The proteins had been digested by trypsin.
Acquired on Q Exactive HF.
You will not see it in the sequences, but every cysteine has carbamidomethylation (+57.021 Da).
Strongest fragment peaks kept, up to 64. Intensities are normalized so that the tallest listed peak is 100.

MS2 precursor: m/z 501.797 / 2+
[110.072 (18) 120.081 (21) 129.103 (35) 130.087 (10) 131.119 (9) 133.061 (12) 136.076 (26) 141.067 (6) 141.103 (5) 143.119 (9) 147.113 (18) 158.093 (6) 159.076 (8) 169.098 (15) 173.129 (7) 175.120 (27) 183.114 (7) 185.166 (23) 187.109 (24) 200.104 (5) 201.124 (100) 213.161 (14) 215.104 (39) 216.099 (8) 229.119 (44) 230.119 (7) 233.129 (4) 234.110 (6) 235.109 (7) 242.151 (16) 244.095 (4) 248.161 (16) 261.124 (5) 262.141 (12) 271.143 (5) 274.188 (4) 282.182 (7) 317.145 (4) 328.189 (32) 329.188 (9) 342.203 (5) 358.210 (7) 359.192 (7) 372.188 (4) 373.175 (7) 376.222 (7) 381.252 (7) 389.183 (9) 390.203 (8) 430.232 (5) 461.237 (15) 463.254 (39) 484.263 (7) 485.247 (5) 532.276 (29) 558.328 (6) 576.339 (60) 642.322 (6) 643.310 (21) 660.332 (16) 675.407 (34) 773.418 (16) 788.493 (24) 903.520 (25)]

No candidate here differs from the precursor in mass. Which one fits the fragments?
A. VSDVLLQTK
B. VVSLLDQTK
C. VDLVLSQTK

Result: C, VDLVLSQTK. Looking at matched b and y ions, we get 5 for A, 4 for B and 10 for C.

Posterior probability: 99%
Assigned peaks:
mz,ion
129.10,y(1)-H2O
130.09,y(1)-NH3
147.11,y(1)
187.11,a(2)
215.10,b(2)
248.16,y(2)
317.15,int SQT
328.19,b(3)
358.21,y(3)-H2O
359.19,y(3)-NH3
376.22,y(3)
430.23,int LSQT
463.25,y(4)
558.33,y(5)-H2O
576.34,y(5)
675.41,y(6)
788.49,y(7)
903.52,y(8)